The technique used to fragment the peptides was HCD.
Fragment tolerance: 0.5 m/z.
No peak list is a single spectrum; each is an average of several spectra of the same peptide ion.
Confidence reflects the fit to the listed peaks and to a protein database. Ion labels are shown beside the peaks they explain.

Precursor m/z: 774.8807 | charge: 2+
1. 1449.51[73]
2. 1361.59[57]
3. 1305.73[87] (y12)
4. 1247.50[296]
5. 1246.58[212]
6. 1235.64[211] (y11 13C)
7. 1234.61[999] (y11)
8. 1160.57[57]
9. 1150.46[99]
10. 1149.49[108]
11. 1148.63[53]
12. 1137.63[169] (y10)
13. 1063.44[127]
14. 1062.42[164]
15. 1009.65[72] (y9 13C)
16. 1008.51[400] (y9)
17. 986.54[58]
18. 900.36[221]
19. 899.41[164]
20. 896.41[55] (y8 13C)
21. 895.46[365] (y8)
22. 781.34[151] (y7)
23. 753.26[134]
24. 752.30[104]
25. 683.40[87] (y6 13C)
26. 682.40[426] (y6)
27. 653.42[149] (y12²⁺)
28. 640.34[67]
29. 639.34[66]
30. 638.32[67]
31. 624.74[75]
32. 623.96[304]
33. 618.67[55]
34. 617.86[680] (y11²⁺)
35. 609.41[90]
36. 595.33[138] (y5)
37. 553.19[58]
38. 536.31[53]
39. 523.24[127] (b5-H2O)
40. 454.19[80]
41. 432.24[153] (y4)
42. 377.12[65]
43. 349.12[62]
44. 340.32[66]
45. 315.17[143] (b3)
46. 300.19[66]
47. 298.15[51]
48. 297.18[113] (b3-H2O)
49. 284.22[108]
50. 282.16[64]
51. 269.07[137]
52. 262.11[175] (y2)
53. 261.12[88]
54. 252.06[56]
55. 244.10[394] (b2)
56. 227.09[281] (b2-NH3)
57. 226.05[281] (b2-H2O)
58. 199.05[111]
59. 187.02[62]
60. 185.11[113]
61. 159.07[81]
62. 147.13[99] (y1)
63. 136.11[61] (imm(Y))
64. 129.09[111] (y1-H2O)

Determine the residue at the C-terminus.
The residue is lysine (K).

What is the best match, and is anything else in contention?
ENAPELNVSYGIDK
Estimated confidence: 0.99